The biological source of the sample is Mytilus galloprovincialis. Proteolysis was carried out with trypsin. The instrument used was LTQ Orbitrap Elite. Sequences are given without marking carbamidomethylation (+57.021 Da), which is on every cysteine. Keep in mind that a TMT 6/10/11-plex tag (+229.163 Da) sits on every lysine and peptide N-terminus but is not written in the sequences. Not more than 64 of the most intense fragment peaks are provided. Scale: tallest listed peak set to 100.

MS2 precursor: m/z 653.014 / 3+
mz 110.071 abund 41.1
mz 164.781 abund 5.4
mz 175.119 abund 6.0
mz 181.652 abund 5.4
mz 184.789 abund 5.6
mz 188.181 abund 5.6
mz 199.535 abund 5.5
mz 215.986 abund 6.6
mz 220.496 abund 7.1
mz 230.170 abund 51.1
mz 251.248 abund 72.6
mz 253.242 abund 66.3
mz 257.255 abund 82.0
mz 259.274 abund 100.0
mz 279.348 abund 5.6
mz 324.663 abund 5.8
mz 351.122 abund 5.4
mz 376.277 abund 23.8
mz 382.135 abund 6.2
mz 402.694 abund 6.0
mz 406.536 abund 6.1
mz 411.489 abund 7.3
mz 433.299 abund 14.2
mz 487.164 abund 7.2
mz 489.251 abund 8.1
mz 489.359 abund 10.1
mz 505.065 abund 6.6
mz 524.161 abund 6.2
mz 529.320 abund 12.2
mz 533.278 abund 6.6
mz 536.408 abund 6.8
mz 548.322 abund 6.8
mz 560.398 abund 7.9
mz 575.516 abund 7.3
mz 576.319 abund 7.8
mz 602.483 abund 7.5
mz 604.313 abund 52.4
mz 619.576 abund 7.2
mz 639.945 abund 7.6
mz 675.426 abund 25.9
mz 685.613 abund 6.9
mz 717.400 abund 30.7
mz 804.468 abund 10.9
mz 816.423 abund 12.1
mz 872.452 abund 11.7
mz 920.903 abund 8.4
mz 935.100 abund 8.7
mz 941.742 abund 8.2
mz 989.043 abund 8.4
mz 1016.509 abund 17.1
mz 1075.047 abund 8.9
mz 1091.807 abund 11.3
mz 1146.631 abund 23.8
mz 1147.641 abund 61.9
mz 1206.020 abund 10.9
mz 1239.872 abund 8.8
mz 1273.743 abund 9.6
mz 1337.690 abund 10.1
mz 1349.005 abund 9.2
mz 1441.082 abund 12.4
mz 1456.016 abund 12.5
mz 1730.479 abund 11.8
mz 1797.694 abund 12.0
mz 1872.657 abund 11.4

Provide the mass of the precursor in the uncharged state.
1956.020 Da, which is the difference m/z − 1.00728 multiplied by 3.

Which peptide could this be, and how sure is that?
  DSTALPSDHEDALK: high

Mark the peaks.
b4 = 604.31 | whole tag = 230.17 | H immonium = 110.07 | b5 = 717.40 | y4 = 675.43 | y1 = 376.28 | b8 = 1016.51 | y5 = 804.47 | y2 = 489.36 | y3 = 560.40 | a4 = 576.32 | b3 = 533.28 | int DHE = 382.14

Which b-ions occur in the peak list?
b3, b4, b5 and b8.

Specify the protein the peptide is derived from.
PERQ amino acid-rich with GYF domain-containing protein (MGAL_10B014791, A0A8B6E2A2), residues 470 to 483.

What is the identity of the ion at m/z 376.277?
The ion at m/z 376.277 is y1, corresponding to the last residue (K), charge 1+.

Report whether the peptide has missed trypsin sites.
The peptide contains none.